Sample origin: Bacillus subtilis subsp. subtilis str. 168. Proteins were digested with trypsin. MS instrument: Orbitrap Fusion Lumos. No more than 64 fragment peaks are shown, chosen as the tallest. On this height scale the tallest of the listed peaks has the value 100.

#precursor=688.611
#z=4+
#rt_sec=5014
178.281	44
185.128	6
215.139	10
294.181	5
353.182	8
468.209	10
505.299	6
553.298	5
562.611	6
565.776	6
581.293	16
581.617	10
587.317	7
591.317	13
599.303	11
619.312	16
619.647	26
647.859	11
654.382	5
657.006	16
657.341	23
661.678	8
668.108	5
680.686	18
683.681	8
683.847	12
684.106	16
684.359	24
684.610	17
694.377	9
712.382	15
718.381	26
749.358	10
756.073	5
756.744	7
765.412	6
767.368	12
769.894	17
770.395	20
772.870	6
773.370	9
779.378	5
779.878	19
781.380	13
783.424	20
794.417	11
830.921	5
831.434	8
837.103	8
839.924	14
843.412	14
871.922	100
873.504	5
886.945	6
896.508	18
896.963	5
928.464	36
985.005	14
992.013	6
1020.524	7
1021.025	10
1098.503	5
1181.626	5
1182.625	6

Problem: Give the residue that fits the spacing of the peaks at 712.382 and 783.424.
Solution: The residue mass of alanine (A) is 71.037, which matches the gap of 71.042.

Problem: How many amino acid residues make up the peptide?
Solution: A total of 24 residues.

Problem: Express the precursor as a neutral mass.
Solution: 2750.415 Da, obtained as 4 × (m/z − 1.00728).

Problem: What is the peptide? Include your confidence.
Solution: ELQDIIAILGM(ox)DELGEEDKLVVHR - 99%

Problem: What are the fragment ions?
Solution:
mz,ion
185.128,internal-IA
215.139,a2
353.182,b3-H2O
468.209,b4-H2O
562.611,y14+++
581.293,b5-H2O
581.617,y15+++
591.317,y10++
599.303,b5
619.312,y16+++
619.647,y16+++ iso1
647.859,y11++
657.006,y17+++
657.341,y17+++ iso1
680.686,y18+++
684.106,precursor-H2O++++
684.359,precursor-NH3++++
684.610,precursor-NH3++++ iso1
694.377,b6-H2O
712.382,b6
718.381,y19+++
756.073,y20+++
765.412,b7-H2O
769.894,y13++
770.395,y13++ iso1
783.424,b7
794.417,y21+++
837.103,y22+++
839.924,y15-CH4SO++
843.412,y14++
871.922,y15++
896.508,b8
928.464,y16++
985.005,y17++
1020.524,y18++
1021.025,y18++ iso1
1181.626,y10
1182.625,y10 iso1

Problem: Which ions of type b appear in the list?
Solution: b5, b6, b7 and b8.

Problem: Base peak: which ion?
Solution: m/z 871.922 is labelled y15++, which refers to the last 15 residues (GMDELGEEDKLVVHR), charge 2+.